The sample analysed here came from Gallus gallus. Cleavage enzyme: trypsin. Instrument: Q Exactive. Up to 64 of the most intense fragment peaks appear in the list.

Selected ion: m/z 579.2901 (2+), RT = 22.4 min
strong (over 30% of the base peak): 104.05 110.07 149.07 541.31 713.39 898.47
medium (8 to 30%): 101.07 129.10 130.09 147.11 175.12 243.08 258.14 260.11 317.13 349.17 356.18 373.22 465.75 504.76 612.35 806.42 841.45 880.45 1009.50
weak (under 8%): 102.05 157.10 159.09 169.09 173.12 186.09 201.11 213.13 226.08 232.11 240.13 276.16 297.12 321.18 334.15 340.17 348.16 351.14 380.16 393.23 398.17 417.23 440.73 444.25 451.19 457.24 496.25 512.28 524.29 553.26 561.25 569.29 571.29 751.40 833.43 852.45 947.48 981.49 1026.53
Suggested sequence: MQGQTAPAPTR
Assignment confidence: 0.99
Runners-up: none
Mass error: -0.2 ppm
Intensity explained: 55%
Cleavages seen: 8 of 10
Protein: Cytoskeleton associated protein 5 (CKAP5, A0A3Q2U985)
Residues: 812-822
Neutral mass: 1156.566 Da
Residues the ladder does not order: P7-A8, P9-T10
Fragment annotation:
104.05 → Imm-M
175.12 → y1
186.09 → int QG
232.11 → a2
243.08 → b2-NH3
260.11 → b2
317.13 → b3
373.22 → y3
504.76 → y10-H2O 2+
524.29 → y5-NH3
541.31 → y5
612.35 → y6
713.39 → y7
841.45 → y8
898.47 → y9
1009.50 → y10-NH3
1026.53 → y10